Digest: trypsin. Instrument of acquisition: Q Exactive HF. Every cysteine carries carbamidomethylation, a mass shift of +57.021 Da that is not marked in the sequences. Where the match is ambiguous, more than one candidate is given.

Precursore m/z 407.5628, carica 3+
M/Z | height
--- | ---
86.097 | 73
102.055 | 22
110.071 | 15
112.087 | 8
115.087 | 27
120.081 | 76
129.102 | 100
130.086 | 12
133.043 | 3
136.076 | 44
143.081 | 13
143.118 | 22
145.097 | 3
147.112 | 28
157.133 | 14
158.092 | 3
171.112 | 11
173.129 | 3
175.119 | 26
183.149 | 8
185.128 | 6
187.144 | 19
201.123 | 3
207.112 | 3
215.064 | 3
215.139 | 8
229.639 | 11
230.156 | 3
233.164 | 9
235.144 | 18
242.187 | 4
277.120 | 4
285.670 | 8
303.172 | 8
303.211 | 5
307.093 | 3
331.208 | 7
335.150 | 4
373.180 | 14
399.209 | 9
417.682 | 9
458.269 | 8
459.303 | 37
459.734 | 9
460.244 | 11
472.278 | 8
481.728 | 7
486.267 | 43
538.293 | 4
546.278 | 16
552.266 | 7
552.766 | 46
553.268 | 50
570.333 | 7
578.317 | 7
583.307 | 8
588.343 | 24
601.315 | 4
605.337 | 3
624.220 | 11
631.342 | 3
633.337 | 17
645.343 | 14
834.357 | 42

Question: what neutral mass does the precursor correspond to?
It comes to 1219.667 Da, via (m/z − 1.00728) × 3.

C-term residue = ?
K, that is, lysine.

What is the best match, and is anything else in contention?
SRELFEGVRK
Estimated probability: 0.99

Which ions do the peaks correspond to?
129.102 [y1-H2O] | 120.081 [imm(F)] | 86.097 [imm(L/I)] | 486.267 [b4] | 459.303 [y4] | 147.112 [y1] | 588.343 [y5] | 102.055 [imm(E)] | 633.337 [b5] | 373.180 [b3] | 130.086 [y1-NH3] | 459.734 [b8 2+] | 112.087 [imm(R-NH3)] | 458.269 [a4] | 285.670 [y5-H2O 2+] | 570.333 [y5-H2O] | 303.211 [y2] | 605.337 [a5] | 230.156 [y4 2+]

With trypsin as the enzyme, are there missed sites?
Missed after R2 and R9; count 2.

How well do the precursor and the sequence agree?
theoretical_mz=407.5630; error=-0.6 ppm.

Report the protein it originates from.
Translin (A0A7M7Q1V5), residues 65 to 74.

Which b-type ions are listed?
b3, b4, b5 and b8.